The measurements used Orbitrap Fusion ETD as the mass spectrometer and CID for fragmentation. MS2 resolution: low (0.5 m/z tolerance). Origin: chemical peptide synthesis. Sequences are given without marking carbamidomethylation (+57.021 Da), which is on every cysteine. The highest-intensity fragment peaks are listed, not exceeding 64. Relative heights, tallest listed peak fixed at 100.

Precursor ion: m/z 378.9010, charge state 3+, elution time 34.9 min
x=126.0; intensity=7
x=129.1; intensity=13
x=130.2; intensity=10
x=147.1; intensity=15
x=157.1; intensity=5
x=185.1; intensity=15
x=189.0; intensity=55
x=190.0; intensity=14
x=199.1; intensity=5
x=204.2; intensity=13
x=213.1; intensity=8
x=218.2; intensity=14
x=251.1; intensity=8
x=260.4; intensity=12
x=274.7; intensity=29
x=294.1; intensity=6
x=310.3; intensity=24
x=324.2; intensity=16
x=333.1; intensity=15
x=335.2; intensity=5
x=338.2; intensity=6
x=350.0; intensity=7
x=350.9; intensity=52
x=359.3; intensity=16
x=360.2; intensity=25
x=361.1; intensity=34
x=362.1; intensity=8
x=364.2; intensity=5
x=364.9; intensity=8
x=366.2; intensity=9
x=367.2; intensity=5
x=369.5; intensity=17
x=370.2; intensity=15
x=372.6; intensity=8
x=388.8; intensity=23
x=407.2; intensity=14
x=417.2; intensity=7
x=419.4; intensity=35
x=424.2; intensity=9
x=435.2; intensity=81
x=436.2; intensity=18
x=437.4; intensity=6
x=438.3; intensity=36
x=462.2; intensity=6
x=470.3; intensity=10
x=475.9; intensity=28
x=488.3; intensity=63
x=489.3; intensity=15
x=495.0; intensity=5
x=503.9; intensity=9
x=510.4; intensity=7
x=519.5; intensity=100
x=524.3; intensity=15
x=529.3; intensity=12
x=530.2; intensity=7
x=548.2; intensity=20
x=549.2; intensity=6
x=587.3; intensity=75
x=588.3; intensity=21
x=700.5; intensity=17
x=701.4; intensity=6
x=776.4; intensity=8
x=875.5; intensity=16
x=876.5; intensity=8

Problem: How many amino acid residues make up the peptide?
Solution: The peptide has 10 residues.

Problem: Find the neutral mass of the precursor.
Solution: 1133.681 Da, the result of (m/z minus 1.00728) times 3.

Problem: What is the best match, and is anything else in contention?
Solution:
* VIFQVILVFG, probability 99%

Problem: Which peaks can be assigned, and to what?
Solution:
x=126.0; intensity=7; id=?
x=129.1; intensity=13; id=?
x=130.2; intensity=10; id=?
x=147.1; intensity=15; id=?
x=157.1; intensity=5; id=?
x=185.1; intensity=15; id=a2
x=189.0; intensity=55; id=?
x=190.0; intensity=14; id=?
x=199.1; intensity=5; id=?
x=204.2; intensity=13; id=?
x=213.1; intensity=8; id=b2
x=218.2; intensity=14; id=?
x=251.1; intensity=8; id=?
x=260.4; intensity=12; id=?
x=274.7; intensity=29; id=?
x=294.1; intensity=6; id=b5++
x=310.3; intensity=24; id=?
x=324.2; intensity=16; id=?
x=333.1; intensity=15; id=?
x=335.2; intensity=5; id=?
x=338.2; intensity=6; id=?
x=350.0; intensity=7; id=?
x=350.9; intensity=52; id=b6++
x=359.3; intensity=16; id=?
x=360.2; intensity=25; id=b3
x=361.1; intensity=34; id=?
x=362.1; intensity=8; id=?
x=364.2; intensity=5; id=?
x=364.9; intensity=8; id=?
x=366.2; intensity=9; id=?
x=367.2; intensity=5; id=?
x=369.5; intensity=17; id=?
x=370.2; intensity=15; id=?
x=372.6; intensity=8; id=?
x=388.8; intensity=23; id=?
x=407.2; intensity=14; id=b7++
x=417.2; intensity=7; id=y4-H2O
x=419.4; intensity=35; id=?
x=424.2; intensity=9; id=?
x=435.2; intensity=81; id=y4
x=436.2; intensity=18; id=y4 13C
x=437.4; intensity=6; id=?
x=438.3; intensity=36; id=?
x=462.2; intensity=6; id=?
x=470.3; intensity=10; id=b4-H2O
x=475.9; intensity=28; id=?
x=488.3; intensity=63; id=b4
x=489.3; intensity=15; id=b4 13C
x=495.0; intensity=5; id=?
x=503.9; intensity=9; id=?
x=510.4; intensity=7; id=?
x=519.5; intensity=100; id=?
x=524.3; intensity=15; id=?
x=529.3; intensity=12; id=?
x=530.2; intensity=7; id=?
x=548.2; intensity=20; id=y5
x=549.2; intensity=6; id=y5 13C
x=587.3; intensity=75; id=b5
x=588.3; intensity=21; id=b5 13C
x=700.5; intensity=17; id=b6
x=701.4; intensity=6; id=b6 13C
x=776.4; intensity=8; id=?
x=875.5; intensity=16; id=?
x=876.5; intensity=8; id=?

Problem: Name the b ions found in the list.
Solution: b2, b3, b4, b5, b6 and b7.

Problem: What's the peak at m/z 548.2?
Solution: m/z 548.2 = y5; the last 5 residues (ILVFG), charge 1+.